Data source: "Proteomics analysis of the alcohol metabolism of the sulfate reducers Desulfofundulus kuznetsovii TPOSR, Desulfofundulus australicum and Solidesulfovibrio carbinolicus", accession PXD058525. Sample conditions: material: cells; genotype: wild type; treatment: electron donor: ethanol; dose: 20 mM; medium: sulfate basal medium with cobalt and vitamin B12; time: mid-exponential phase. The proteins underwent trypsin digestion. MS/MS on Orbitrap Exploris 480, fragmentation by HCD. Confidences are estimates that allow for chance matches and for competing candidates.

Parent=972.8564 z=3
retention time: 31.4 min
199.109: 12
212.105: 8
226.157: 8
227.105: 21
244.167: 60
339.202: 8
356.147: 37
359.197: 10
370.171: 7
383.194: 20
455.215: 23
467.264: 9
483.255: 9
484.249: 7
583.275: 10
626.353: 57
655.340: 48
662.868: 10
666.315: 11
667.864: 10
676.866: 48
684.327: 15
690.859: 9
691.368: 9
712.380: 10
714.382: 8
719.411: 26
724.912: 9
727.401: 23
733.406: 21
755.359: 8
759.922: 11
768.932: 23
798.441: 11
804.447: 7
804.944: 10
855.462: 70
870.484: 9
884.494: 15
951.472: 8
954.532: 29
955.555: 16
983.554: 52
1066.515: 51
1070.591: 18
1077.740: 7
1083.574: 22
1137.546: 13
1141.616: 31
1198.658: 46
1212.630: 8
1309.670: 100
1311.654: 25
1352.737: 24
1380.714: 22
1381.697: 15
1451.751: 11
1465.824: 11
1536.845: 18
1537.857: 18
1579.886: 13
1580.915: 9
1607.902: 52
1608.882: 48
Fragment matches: {"244.167": "y2 +PK", "359.197": "y3 +D", "626.353": "y6 +PAV", "727.401": "y7 +T", "798.441": "y8 +A", "855.462": "y9 +G", "954.532": "y10 +V", "1083.574": "y11 +E", "1212.630": "y12 +E", "1309.670": "y13 +P", "655.340": "y13++", "1380.714": "y14 +A", "690.859": "y14++", "1451.751": "y15 +A", "714.382": "b6", "884.494": "b8 +GL", "983.554": "b9 +V", "1070.591": "b10 +S", "1141.616": "b11 +A", "1198.658": "b12 +G", "1352.737": "b14 +PG", "676.866": "b14++", "1465.824": "b15 +L", "733.406": "b15++", "1536.845": "b16 +A", "768.932": "b16++", "1607.902": "b17 +A", "804.447": "b17++", "226.157": "y2-H2O", "667.864": "b14-H2O++", "759.922": "b16-H2O++", "1579.886": "a17", "199.109": "internal TP", "212.105": "internal GPG", "227.105": "internal PE", "339.202": "internal PGLA", "356.147": "internal PEE", "383.194": "internal PAVD", "455.215": "internal PEEV", "583.275": "internal PEEVGA", "804.944": "b17++ iso1", "1537.857": "b16 iso1"}
Best hit: LTDDIRGLVSAGPGLAAPEEVGATPAVDPK (prob. 99%)
Modified residues: none | Molecular formula: C127H210N34O44 | Calculated mass: 2915.5240 Da | Precursor error: +8.0 ppm | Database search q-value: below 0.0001 | From protein: Transcriptional regulator (C3Y92_05515, A0A4P6HZB3) | Protein positions: 33-62 | Stretches of unproven order: L1-R6, G7-L8, P13-G14, P25-V27, P29-K30